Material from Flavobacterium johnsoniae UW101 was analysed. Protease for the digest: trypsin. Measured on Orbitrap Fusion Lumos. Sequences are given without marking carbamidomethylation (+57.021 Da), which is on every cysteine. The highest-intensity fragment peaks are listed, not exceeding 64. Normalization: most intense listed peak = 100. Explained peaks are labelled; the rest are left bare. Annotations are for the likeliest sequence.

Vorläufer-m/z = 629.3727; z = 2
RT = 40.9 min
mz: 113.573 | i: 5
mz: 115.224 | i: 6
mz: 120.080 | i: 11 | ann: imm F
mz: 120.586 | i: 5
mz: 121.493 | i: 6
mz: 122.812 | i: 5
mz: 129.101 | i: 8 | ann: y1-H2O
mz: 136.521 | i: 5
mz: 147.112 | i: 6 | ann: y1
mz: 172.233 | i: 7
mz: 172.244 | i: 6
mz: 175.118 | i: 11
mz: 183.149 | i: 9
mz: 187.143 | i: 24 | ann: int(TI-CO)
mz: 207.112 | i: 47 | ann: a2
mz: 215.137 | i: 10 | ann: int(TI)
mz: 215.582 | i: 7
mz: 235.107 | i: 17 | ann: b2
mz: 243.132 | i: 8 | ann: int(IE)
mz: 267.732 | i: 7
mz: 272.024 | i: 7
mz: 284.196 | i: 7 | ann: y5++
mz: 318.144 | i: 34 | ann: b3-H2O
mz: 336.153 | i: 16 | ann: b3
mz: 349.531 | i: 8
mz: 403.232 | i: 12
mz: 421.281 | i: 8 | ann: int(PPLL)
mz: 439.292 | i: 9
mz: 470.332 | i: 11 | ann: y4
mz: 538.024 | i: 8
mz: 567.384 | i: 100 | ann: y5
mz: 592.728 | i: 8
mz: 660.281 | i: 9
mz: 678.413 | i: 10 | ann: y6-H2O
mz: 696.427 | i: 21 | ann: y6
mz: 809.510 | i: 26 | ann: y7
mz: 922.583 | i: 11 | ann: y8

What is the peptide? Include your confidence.
* SFTIIEPPLLK (confidence 0.99)

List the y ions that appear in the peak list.
y1, y4, y5, y6, y7 and y8.

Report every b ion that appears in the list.
b2 and b3.

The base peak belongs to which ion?
The identity of the m/z 567.384 peak is y5: the last 5 residues (PPLLK), charge 1+.